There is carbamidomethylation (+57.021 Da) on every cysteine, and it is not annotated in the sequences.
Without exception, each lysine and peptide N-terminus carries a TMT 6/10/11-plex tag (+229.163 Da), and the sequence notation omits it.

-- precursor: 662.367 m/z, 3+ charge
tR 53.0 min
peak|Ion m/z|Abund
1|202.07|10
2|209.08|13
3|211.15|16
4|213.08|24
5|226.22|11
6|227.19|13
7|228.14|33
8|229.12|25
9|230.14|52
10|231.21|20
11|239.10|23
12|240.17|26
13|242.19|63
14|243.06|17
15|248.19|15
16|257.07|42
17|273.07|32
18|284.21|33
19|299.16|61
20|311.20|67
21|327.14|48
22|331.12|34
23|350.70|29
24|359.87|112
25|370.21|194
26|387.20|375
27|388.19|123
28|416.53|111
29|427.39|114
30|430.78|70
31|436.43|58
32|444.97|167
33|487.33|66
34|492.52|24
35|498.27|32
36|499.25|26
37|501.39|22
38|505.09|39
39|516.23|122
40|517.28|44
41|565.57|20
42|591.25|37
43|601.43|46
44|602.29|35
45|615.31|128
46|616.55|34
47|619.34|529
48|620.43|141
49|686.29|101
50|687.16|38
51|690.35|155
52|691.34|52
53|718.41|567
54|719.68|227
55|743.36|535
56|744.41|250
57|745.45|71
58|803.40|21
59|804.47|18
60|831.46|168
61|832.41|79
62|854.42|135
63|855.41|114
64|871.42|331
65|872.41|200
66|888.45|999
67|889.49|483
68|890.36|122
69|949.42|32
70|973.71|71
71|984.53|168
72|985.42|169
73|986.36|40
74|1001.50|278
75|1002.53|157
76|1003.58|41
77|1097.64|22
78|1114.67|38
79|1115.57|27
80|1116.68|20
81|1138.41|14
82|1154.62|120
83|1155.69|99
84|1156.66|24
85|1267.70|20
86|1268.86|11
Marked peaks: 387.20 (y3 +PDR); 516.23 (y4 +E); 615.31 (y5 +V); 686.29 (y6 +A); 743.36 (y7 +G); 871.42 (y8 +Q); 436.43 (y8²⁺); 984.53 (y9 +I); 1097.64 (y10 +I); 1154.62 (y11 +G); 1267.70 (y12 +L); 331.12 (b1 +T); 619.34 (b4 +SSN); 718.41 (b5 +V); 359.87 (b5²⁺); 831.46 (b6 +L); 888.45 (b7 +G); 444.97 (b7²⁺); 1001.50 (b8 +I); 501.39 (b8²⁺); 1114.67 (b9 +I); 370.21 (y3-NH3); 498.27 (y4-H2O); 854.42 (y8-NH3); 427.39 (y8-H2O²⁺); 487.33 (b3-H2O); 690.35 (a5); 388.19 (y3 M+1); 517.28 (y4 M+1); 620.43 (b4 M+1); 687.16 (y6 M+1); 744.41 (y7 M+1); 832.41 (b6 M+1); 872.41 (y8 M+1); 889.49 (b7 M+1); 1002.53 (b8 M+1); 1115.57 (b9 M+1); 1155.69 (y11 M+1); 1268.86 (y12 M+1)
Best match: TSSNVLGIIQGAVEPDR (confidence 0.99)
PTMs: only the fixed ones
Chemical formula: C82[13C]4H146N23[15N]O29
Intensity explained: 77%
Bond coverage: 12 of 16
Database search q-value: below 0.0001
Protein match: Aminopeptidase NAALADL1 (Naaladl1, Q7M758)
Protein's organism: Mus musculus
Order not fixed by the main ion series: S2-N4, P15-R17

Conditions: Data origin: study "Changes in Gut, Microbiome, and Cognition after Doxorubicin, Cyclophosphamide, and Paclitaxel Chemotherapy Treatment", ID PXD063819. Sample: Mus musculus. The peptides come from proteins digested with trypsin. MS used: Orbitrap Eclipse. Fragments were measured at unit resolution, so match them within 0.5 m/z.